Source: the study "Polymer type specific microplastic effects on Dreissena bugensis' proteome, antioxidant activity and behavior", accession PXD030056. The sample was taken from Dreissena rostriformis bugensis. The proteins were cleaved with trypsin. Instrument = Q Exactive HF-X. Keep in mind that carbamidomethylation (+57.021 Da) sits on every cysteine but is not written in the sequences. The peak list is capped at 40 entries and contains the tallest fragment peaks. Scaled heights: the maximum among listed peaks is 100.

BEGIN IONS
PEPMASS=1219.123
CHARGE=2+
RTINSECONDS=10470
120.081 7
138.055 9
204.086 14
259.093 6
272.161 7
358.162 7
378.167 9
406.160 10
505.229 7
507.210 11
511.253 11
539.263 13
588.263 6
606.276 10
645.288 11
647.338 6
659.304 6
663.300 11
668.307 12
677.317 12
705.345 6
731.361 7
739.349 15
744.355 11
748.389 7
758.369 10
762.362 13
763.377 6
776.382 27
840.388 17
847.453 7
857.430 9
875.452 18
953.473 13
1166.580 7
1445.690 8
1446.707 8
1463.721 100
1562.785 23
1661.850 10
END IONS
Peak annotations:
y5: 539.263
y6: 668.307
y7: 739.349
y8: 840.388
y9: 953.473
y11: 1166.580
y14: 1463.721
y15: 1562.785
y16: 1661.850
b3: 272.161
b6: 677.317
b7: 776.382
b8: 875.452
y14-H2O: 1445.690
y14-NH3: 1446.707
b6-H2O: 659.304
b7-H2O: 758.369
b8-H2O: 857.430
a7: 748.389
a8: 847.453
int. EE: 259.093
int. EEV: 358.162
int. TFE: 378.167
int. FEE: 406.160
int. FEEV: 505.229
int. TFEE: 507.210
int. PAENV: 511.253
immonium F: 120.081
Candidate: GITFEEVVVPAENVLTAEGMGFK 0.99
Molecular formula: C110H173N25O35S
Intensity explained: 78%
Bond coverage: 11 of 22
From protein: Medium-chain specific acyl-CoA dehydrogenase, mitochondrial (DPMN_179568, A0A9D4IKW3)
Observed mass: 2436.231 Da
Residues whose order the peaks leave open: G1-T3, F4-E6, P10-E12, N13-V14, G19-K23